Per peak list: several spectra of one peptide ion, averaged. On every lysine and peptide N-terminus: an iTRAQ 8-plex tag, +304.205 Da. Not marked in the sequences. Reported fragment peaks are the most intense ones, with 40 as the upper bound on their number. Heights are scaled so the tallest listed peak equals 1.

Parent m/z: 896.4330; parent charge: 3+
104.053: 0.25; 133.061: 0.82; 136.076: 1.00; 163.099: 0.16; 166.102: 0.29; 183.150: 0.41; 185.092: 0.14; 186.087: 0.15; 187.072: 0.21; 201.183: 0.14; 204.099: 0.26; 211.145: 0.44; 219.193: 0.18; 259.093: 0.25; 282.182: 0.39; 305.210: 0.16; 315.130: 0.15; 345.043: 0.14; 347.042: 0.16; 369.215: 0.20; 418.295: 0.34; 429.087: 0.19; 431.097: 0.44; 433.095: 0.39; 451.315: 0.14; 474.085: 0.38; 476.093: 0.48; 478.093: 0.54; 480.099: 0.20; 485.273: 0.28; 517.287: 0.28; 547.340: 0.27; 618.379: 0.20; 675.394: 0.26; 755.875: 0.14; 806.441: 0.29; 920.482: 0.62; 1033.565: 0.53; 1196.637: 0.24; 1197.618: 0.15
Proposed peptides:
* LEAGMNLYGQEM[Oxidation]DETISPLAAN - 0.99
Modified residues: oxidation on M12
Molecular formula: C107[13C]7H183N28[15N]O41S2
Organism: Escherichia coli
Order not fixed by the main ion series: G9-S17, P18-A20
Labelled peaks: 104.053: imm M, 133.061: y(1), 136.076: imm Y, 183.150: internal PL-CO, 185.092: internal SP, 186.087: y(2)-H2O, 187.072: y(2)-NH3, 204.099: y(2), 211.145: internal PL, 282.182: internal PLA, 305.210: whole tag, 315.130: internal GQE, 369.215: internal SPLA, 418.295: b(1), 485.273: y(5), 547.340: b(2), 618.379: b(3), 675.394: b(4), 806.441: b(5), 920.482: b(6), 1033.565: b(7), 1196.637: b(8)

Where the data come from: The biological material was derived from Escherichia coli. Ions fragmented via HCD.